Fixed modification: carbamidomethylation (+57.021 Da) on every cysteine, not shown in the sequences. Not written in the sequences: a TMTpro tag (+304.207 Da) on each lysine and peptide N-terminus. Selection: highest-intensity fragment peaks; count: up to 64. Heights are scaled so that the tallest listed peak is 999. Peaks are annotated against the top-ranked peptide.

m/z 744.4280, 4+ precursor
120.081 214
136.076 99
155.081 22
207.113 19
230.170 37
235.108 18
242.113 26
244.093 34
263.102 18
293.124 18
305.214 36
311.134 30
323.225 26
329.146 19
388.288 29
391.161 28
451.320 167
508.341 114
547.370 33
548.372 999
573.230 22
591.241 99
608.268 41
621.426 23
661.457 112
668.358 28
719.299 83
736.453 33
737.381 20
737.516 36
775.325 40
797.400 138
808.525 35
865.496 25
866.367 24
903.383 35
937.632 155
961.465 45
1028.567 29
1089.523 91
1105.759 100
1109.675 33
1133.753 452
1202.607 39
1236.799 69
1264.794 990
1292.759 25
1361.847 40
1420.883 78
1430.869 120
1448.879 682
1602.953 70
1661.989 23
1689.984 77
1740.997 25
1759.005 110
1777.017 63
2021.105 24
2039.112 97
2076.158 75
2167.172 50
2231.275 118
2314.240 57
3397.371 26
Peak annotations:
451.320	y1
548.372	y2
661.457	y3
808.525	y4
737.516	b1
937.632	b3
1133.753	b5
1264.794	b6
1361.847	b7
1448.879	b8
1602.953	b10
1689.984	b11
1777.017	b12
2039.112	b14
2167.172	b15
2314.240	b16
1430.869	b8-H2O
1759.005	b12-H2O
2021.105	b14-H2O
1105.759	a5
1236.799	a6
1420.883	a8
1661.989	a11
155.081	internal PG
207.113	internal SF-CO
235.108	internal SF
242.113	internal SPG
244.093	internal DQ
263.102	internal FD
329.146	internal SPGS
391.161	internal FDQ
591.241	internal PGSSFD
120.081	imm(F)
305.214	cleaved tag
Candidate: KLSPVMPSPGSSFDQFLPK
Confidence: confident
Next best: none in contention
Chemical formula: C119[13C]21H223N25[15N]6O36S
Calculated mass: 2973.6819 Da
Error: +0.3 ppm
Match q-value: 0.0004
Precursor neutral mass: 2973.683 Da
Further peaks fit a co-eluting peptide: FTDEYQLYEDIGK/3 at m/z 743.72, with y2 508.341, y3 621.426, b3 668.358, y4 736.453, b4 797.400, y5 865.496

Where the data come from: The specimen is from Rattus norvegicus. Recorded for this sample: material: hippocampus; time: young adult (8 weeks old at start); tmt mix: ethanol gavage and water gavage rats; fraction: 20. Peptides were produced with trypsin as the protease. Acquired on Q Exactive HF.